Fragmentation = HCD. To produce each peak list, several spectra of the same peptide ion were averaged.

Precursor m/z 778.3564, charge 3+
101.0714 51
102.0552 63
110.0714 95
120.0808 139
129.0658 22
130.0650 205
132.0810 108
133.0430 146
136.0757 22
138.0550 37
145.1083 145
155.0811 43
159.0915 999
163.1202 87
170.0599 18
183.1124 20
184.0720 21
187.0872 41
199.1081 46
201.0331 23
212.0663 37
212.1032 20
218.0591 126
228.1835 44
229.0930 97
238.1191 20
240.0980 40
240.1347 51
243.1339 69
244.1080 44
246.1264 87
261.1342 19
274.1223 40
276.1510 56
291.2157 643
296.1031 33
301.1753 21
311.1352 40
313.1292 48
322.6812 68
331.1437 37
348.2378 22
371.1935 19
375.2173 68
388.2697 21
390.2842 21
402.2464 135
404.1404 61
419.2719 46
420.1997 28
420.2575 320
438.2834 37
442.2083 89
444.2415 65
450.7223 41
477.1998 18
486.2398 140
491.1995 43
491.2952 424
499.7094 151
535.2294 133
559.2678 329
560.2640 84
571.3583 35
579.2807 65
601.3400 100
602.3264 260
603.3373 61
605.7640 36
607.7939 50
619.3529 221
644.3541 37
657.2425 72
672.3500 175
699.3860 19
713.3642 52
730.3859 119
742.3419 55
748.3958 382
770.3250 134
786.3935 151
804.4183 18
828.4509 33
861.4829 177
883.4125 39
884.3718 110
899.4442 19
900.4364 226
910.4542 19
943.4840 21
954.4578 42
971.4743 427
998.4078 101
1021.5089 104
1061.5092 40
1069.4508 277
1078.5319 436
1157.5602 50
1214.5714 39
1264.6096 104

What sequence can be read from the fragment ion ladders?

The 3+ precursor ion, m/z 778.3564, has neutral mass 2332.047 Da.

The y ions, taken from the C-terminus, build up from water plus a proton (19.018):
y1 291.2157: +272.1979 = K(+144.10)
y2 420.2575: +129.0418 = E
y3 491.2952: +71.0377 = A
y4 619.3529: +128.0577 = Q
y5 748.3958: +129.0429 = E
y6 861.4829: +113.0871 = L/I
y 1021.5089: +160.0260 = perhaps C + G (order unknown)
y 1078.5319: +57.0230 = G
y 1264.6096: +186.0777 = W
The whole peptide (MH+) lies 1068.45 above the last y ion, matching a gap of unknown composition

b series, read from the N-terminus, beginning at a proton (1.007):
b1 276.1510: +275.1437 = M with the terminal +144.10
b2 375.2173: +99.0663 = V
b 657.2425: +282.0252 = a gap of unknown composition
b 770.3250: +113.0825 = L/I
b 884.3718: +114.0468 = N
b 998.4078: +114.0360 = N
b 1069.4508: +71.0430 = A

The steps fix [+144.1021]-MV{282.0252}LNNAWG{160.0260}LEQAEK[+144.1021], where a mass stands for residues that they leave open. Mass does not tell L from I, so L stands for either.

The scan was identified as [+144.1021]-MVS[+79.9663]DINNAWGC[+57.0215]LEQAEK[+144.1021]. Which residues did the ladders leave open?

The gap of 282.0252 is S[+79.9663]D, calculated 282.025.
The gap of 160.0260 is C[+57.0215], calculated 160.031.
Its calculated mass is 2332.047 Da, and the precursor gives 2332.047.

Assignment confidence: 0.99
Assignments:
101.0714	Q immonium
102.0552	E immonium
133.0430	C(cam) immonium
145.1083	intact tag
159.0915	W immonium
218.0591	int GC[+57.0215]
229.0930	int NN
243.1339	int LE
244.1080	int WG
246.1264	int C[+57.0215]L-CO
274.1223	int C[+57.0215]L
276.1510	b1
291.2157	y1
301.1753	y4-H2O^2
331.1437	int GC[+57.0215]L
371.1935	int LEQ
375.2173	b2
402.2464	y2-H2O
404.1404	int WGC[+57.0215]
420.2575	y2
444.2415	b3-H3PO4
491.2952	y3
559.2678	b4-H3PO4
560.2640	b4-H3PO4 M+1
601.3400	y4-H2O
602.3264	y4-NH3
603.3373	y4-NH3 M+1
619.3529	y4
657.2425	b4
672.3500	b5-H3PO4
730.3859	y5-H2O
742.3419	a5
748.3958	y5
770.3250	b5
786.3935	b6-H3PO4
861.4829	y6
884.3718	b6
900.4364	b7-H3PO4
971.4743	b8-H3PO4
998.4078	b7
1021.5089	y7
1061.5092	y8-NH3
1069.4508	b8
1078.5319	y8
1157.5602	b9-H3PO4
1214.5714	b10-H3PO4
1264.6096	y9